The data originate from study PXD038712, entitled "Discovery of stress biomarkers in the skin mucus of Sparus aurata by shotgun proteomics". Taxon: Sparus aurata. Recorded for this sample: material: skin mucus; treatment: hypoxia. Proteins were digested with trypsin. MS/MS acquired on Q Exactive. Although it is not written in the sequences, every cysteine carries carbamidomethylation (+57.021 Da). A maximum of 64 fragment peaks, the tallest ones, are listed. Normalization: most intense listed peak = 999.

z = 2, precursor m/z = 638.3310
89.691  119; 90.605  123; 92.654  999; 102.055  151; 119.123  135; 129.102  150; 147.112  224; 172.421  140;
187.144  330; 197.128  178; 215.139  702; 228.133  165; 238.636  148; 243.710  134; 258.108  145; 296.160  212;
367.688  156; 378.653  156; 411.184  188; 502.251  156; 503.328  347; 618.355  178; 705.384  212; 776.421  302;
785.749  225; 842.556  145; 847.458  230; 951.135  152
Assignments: 147.11 = y1 | 503.33 = y4 | 618.36 = y5 | 705.38 = y6 | 776.42 = y7 | 847.46 = y8 | 129.10 = y1-H2O | 296.16 = b3-H2O | 411.18 = b4-H2O | 102.06 = a1 | 215.14 = a2 | 258.11 = int. ADA
Proposed peptide: ELADAASDLRSK
Confidence: 0.99
Formula: C52H90N16O21 | Calculated mass: 1274.6466 Da | Error: +0.6 ppm | Share of listed intensity explained: 47% | Bond coverage: 6 of 11 | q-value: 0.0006 | Taxon: Sparus aurata | Residues whose order the peaks leave open: E1-D4, L9-S11